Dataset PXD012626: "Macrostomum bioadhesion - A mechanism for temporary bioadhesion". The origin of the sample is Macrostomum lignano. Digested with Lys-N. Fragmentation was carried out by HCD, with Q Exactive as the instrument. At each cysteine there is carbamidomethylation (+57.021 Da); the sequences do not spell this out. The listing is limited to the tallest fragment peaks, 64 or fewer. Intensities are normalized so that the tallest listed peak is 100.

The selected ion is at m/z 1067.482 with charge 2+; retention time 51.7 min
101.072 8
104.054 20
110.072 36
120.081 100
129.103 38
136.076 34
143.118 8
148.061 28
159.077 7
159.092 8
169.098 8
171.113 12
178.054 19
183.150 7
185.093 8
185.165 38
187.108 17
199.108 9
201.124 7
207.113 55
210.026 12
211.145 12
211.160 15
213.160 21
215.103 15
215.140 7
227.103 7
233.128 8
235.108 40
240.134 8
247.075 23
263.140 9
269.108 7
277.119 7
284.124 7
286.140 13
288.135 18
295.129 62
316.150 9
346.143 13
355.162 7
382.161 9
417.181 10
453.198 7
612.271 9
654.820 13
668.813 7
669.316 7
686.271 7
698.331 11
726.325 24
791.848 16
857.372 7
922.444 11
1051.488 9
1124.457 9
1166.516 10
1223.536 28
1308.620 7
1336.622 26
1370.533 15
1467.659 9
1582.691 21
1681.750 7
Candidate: VIDCTHPVEDGIMDVASFE (prob. 50%); or VLDCTHPVEDGIMDVASFE (prob. 50%)
I/L variants: identical fragment masses.
Precursor neutral mass: 2132.949 Da
Fragment assignments under the best match: M immonium at 104.054; H immonium at 110.072; F immonium at 120.081; int. GI-CO at 143.118; y1 at 148.061; int. AS at 159.077; int. GI at 171.113; a2 at 185.165; int. DV-CO at 187.108; int. SF-CO at 207.113; b2 at 213.160; int. DV at 215.103; int. SF at 235.108; int. MD at 247.075; y2-H2O at 277.119; int. DGI at 286.140; y2 at 295.129; int. MDV at 346.143; y3 at 382.161; int. DGIM at 417.181; y4 at 453.198; b11++ at 612.271; b12++ at 668.813; b12++ isotope at 669.316; a6 at 698.331; b6 at 726.325; b14++ at 791.848; b8 at 922.444; b9 at 1051.488; b10 at 1166.516; b11 at 1223.536; a12 at 1308.620; b12 at 1336.622; b13 at 1467.659; b14 at 1582.691; b15 at 1681.750